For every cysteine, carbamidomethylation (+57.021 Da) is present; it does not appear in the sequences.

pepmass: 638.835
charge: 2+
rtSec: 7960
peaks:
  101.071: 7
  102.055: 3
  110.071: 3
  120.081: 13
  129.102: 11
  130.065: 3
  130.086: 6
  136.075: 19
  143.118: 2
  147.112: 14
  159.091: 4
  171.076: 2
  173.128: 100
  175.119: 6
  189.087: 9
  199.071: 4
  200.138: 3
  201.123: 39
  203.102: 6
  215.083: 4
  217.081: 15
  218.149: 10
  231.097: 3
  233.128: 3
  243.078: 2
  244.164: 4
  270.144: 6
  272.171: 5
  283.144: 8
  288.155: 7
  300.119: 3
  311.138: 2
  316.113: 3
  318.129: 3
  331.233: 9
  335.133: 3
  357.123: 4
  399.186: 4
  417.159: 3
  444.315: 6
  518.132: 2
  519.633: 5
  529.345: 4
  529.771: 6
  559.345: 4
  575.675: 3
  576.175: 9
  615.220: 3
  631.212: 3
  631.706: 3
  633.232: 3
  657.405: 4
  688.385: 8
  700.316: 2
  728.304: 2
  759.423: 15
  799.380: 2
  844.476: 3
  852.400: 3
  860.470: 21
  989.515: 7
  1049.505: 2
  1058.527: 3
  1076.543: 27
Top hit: SLSETAEDIIAK
Reliability: firm
Monoisotopic mass: 1275.6558 Da
Matched intensity: 71%
Protein match: Lymphoid-specific helicase (HELLS, Q9NRZ9)
Protein positions: 419-430
Protein's organism: Homo sapiens
Order taken from the database: S1-L2
Marked peaks: 147.112 [y1 +K], 218.149 [y2 +A], 331.233 [y3 +I], 444.315 [y4 +I], 559.345 [y5 +D], 688.385 [y6 +E], 759.423 [y7 +A], 860.470 [y8 +T], 989.515 [y9 +E], 1076.543 [y10 +S], 201.123 [b2 +SL], 288.155 [b3 +S], 129.102 [y1-H2O], 130.086 [y1-NH3], 200.138 [y2-H2O], 1058.527 [y10-H2O], 529.771 [y10-H2O²⁺], 270.144 [b3-H2O], 399.186 [b4-H2O], 700.316 [b7-H2O], 173.128 [a2], 189.087 [internal SE-CO], 199.071 [internal SE-H2O], 203.102 [internal ET-CO], 217.081 [internal SE], 231.097 [internal ET], 300.119 [internal SET-H2O], 316.113 [internal AED], 318.129 [internal SET], 417.159 [internal TAED], 102.055 [E immonium]

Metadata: Organism(s): Homo sapiens. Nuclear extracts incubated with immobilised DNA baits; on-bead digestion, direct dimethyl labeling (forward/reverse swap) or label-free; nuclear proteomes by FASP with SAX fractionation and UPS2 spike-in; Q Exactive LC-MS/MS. Ions fragmented via HCD.